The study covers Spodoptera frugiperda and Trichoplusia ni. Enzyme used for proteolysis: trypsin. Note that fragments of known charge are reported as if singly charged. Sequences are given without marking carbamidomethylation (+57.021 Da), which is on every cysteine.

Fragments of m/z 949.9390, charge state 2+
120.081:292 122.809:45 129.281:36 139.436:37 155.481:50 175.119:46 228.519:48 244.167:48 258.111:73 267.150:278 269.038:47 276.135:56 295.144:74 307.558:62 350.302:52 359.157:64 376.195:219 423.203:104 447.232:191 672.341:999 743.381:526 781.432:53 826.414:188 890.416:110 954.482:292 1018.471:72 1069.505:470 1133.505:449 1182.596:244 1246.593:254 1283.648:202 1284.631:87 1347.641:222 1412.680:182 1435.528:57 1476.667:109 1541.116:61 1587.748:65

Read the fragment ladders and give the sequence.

The precursor at m/z 949.9390 with charge 2+ has a neutral mass of 1897.863 Da.

Beginning at water plus a proton (19.018), read the y ions from the C-terminus:
y1 175.119: +156.101 = R
y3 376.195: +201.076 = tentatively N + S, order unknown
y4 447.232: +71.037 = A
y6 672.341: +225.109 = tentatively P + Q, order unknown
y7 743.381: +71.040 = A
y8 890.416: +147.035 = M(+15.99)
y9 1018.471: +128.055 = Q
y10 1133.505: +115.034 = D
y11 1246.593: +113.088 = L/I
y12 1347.641: +101.048 = T
y13 1476.667: +129.026 = E
Step from the final y ion to the whole peptide (MH+): 422.20 = residues not identified by this step

b ions in order from the N-terminus, measured from a proton (1.007):
b2 295.144: +294.137 = tentatively F + F
b3 423.203: +128.059 = Q

Putting the steps together: [gap 294.137]QETLDQM(+15.99)A[gap 225.109]A[gap 201.076]R. This is not a full sequence. Leu and Ile weigh the same, so both are written L.

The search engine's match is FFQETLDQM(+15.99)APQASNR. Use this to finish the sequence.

FF weighs 294.137, for the gap of 294.137.
PQ weighs 225.111, for the gap of 225.109.
SN weighs 201.075, for the gap of 201.076.
Total: 1897.863 Da calculated, 1897.863 Da from the precursor.

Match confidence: secure, 99%
Ion assignments:
y6 672.34
y7 743.38
y10-64 1069.51
y10 1133.51
F immonium 120.08
y9-64 954.48
a2 267.15
y11 1246.59
y11-64 1182.60
y12 1347.64
y3 376.20
y4 447.23
y8-64 826.41
y13-64 1412.68
y8 890.42
y13 1476.67
b3 423.20
b2 295.14
internal QE 258.11
y9 1018.47
internal QET 359.16
internal FQ 276.14
y1 175.12